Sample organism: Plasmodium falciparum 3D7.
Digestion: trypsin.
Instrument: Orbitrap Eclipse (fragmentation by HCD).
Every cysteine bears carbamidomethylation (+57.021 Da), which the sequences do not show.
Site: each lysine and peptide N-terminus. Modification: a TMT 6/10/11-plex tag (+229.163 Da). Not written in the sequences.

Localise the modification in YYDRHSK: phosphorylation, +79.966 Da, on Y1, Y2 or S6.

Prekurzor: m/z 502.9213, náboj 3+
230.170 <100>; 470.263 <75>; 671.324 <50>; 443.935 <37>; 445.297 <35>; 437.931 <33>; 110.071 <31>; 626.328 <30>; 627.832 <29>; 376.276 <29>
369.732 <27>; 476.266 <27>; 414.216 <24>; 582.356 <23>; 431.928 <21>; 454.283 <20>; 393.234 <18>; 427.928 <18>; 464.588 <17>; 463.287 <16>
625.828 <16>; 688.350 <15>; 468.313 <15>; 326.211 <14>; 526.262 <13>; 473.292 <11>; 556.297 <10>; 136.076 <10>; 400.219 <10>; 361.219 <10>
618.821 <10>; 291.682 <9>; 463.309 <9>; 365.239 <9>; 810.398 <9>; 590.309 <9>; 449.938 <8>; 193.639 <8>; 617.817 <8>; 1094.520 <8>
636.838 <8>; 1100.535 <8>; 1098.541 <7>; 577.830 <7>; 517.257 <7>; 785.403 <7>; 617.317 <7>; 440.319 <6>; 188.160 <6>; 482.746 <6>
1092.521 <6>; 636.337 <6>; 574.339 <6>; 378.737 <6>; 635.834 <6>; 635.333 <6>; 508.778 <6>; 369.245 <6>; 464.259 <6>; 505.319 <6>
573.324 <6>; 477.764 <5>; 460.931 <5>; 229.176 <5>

The modification is located at S6, i.e. YYDRHS(+79.97)K. There is a fit between b4^2+ at 414.216, b2 at 556.297 and b3 at 671.324 and S6, and none between b4^2+ at 414.216, b2 at 556.297 and b3 at 671.324 and Y2. Modification at S6 explains b1 at 393.234, b4^2+ at 414.216 and b3 at 671.324; modification at Y1 does not.

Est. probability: 0.99
Peak identities:
mz,ion
376.28,y1
393.23,b1
556.30,b2
671.32,b3
414.22,b4^2+
482.75,b5^2+
445.30,y2-H3PO4
582.36,y3-H3PO4
291.68,y3-H3PO4^2+
369.73,y4-H3PO4^2+
508.78,y6-H3PO4^2+
810.40,b4-NH3
517.26,b6-H3PO4^2+
365.24,a1
470.26,parent-H3PO4^3+
110.07,Imm-H
136.08,Imm-Y
230.17,intact tag